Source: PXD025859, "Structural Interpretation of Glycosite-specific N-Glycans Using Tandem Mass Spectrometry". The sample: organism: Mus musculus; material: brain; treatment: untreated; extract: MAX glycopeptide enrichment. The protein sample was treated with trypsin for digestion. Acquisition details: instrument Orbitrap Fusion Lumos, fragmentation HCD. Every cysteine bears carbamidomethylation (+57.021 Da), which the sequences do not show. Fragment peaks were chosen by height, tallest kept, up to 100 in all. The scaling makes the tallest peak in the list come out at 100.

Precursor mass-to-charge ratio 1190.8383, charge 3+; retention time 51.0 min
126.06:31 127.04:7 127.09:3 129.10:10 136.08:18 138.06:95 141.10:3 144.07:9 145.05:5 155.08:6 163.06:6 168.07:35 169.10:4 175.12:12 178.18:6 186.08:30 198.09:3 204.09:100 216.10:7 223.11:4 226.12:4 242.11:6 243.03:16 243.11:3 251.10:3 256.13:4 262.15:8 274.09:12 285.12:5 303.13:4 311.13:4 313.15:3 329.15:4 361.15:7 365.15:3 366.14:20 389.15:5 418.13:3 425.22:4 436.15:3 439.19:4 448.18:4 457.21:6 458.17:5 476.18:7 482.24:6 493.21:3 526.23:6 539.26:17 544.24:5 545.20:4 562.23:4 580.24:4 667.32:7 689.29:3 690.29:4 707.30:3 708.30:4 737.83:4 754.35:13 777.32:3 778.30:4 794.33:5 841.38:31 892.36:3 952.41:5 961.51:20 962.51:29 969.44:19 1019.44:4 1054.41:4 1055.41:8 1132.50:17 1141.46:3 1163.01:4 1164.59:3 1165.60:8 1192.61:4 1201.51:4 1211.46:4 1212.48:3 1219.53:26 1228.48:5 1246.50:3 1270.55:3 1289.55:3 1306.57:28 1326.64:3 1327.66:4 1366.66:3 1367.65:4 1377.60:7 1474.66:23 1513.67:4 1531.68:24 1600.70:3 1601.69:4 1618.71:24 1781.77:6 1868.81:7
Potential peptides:
- QGGYSSQSNYSSPGSSQSYSGPASSYQSSQGGYSR - 99%
Elemental formula: C147H212N44O61 | Theoretical neutral mass: 3569.4840 Da | Error: +2.6 ppm | Cleavages seen: 23 of 34 | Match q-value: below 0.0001 | Precursor neutral mass: 3569.493 Da | Order not shown by the fragments: Q1-G3, Y4-S5, S8-S12, P13-Q17
What each peak is:
136.08  imm. Y
175.12  y1
226.12  internal GPA
242.11  internal SPG
243.11  b3
256.13  internal PAS
262.15  y2
285.12  internal SSQ-H2O
303.13  internal SSQ
313.15  internal SGPA
329.15  internal SSPG
365.15  internal SNY
389.15  b4-NH3
425.22  y3
457.21  internal PGSSQ
476.18  b5-NH3
482.24  y4
493.21  b5
539.26  y5
544.24  internal PGSSQS
562.23  b6-H2O
580.24  b6
667.32  y6
690.29  b7-H2O
708.30  b7
737.83  y14²⁺
754.35  y7
777.32  b8-H2O
778.30  b8-NH3
841.38  y8
952.41  y9-NH3
969.44  y9
1055.41  b10-NH3
1132.50  y10
1141.46  b11-H2O
1163.01  y23²⁺
1219.53  y11
1228.48  b12-H2O
1246.50  b12
1306.57  y12
1377.60  y13
1474.66  y14
1513.67  y15-H2O
1531.68  y15
1600.70  y16-H2O
1601.69  y16-NH3
1618.71  y16
1781.77  y17
1868.81  y18